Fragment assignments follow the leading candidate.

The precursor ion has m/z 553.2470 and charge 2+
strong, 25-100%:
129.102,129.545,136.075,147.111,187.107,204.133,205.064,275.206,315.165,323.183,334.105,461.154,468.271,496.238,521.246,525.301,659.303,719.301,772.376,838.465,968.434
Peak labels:
y1 +K 147.111
y2 +G 204.133
y4 +YE 496.238
y5 +Y 659.303
y6 +L 772.376
b2 +M[+15.9949]G 205.064
b3 +E 334.105
y1-18 129.102
y2-17 187.107
y3-18 315.165
prec-64^2 521.246
Imm-Y 136.075
Match: M[+15.9949]GELYYEGK, confident
Modifications: oxidation on M1; Formula: C49H72N10O17S; Mass error: -0.3 ppm; Backbone bonds with an ion: 6 of 8; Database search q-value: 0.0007; From protein: PSP proline-rich domain-containing protein (sftb-2, O16997); Precursor neutral mass: 1104.479 Da

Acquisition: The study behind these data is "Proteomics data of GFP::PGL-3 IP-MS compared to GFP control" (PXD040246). Sample: Caenorhabditis elegans. Sample conditions: material: embryos; treatment: heat stress (26 °C); extract: GFP-Trap immunoprecipitation. The peptides result from digestion with trypsin. How were the spectra acquired? On Orbitrap Exploris 480, using HCD.